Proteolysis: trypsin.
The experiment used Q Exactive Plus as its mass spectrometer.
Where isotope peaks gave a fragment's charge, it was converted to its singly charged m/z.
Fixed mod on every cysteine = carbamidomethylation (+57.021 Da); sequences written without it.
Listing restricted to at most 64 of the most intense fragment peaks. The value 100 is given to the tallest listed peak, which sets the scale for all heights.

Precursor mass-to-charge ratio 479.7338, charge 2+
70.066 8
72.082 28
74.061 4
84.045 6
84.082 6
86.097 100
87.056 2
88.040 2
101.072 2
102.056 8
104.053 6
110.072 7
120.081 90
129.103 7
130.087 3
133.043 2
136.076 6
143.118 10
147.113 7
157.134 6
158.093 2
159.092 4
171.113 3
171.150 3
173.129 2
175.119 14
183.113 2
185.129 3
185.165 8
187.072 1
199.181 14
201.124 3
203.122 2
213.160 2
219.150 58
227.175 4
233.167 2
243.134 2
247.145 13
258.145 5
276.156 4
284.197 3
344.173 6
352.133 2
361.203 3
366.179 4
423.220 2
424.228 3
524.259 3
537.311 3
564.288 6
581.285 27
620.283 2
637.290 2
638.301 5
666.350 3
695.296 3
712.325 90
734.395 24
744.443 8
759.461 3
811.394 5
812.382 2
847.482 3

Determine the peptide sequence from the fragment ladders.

The uncharged mass of the precursor at m/z 479.7338 (2+) is 957.453 Da.

y ladder, starting at 19.018 for water plus a proton, read from the C-terminus:
y1 175.119: +156.101 = R
y2 361.203: +186.084 = W
y3 524.259: +163.056 = Y
y4 581.285: +57.026 = G
y5 712.325: +131.040 = M
y6 811.394: +99.069 = V
Between the last y ion and the whole peptide (MH+): 147.07 = F

The match is FVMGYWR (calculated mass 957.453 Da).

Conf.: almost certain
Fragment annotation: 120.081 [imm(F)], 712.325 [y(5)+], 219.150 [a(2)+], 72.082 [imm(V)], 581.285 [y(4)+], 175.119 [y(1)+], 247.145 [b(2)+], 136.076 [imm(Y)], 104.053 [imm(M)], 344.173 [y(2)-NH3+], 811.394 [y(6)+], 159.092 [imm(W)], 695.296 [y(5)-NH3+], 361.203 [y(2)+], 524.259 [y(3)+], 158.093 [y(1)-NH3+], 352.133 [int(MGY)]